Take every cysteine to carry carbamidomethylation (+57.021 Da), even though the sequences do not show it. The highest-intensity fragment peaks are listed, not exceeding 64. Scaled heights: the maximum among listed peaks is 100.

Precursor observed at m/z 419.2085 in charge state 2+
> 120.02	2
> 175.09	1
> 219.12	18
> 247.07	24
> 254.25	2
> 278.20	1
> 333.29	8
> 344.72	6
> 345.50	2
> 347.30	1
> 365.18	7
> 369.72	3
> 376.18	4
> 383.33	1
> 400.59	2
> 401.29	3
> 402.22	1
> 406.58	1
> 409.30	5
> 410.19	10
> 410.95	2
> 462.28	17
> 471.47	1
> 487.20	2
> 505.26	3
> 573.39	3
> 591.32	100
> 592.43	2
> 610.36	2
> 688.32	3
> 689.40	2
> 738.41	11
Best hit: VFEEGTR
Match confidence: 99%
Modifications: none
Chemical formula: C36H56N10O13
Calculated monoisotopic mass: 836.4028 Da
Intensity explained: 82%
Cleavages seen: 4 of 6
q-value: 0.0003
Peak labels: 591.32 y5, 247.07 b2, 219.12 a2, 462.28 y4, 738.41 y6, 410.19 precursor-H2O++, 333.29 y3, 376.18 b3, 505.26 b4, 573.39 y5-H2O, 369.72 y6++, 120.02 imm F, 592.43 y5 isotope

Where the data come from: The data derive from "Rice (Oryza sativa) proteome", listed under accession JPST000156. The analysed material came from Oryza sativa. Sample conditions: material: undifferentiated cultured cells; extract: tryptic digest. Cleaved with trypsin. Spectrometer: LTQ Orbitrap. Fragment tolerance: 0.5 m/z.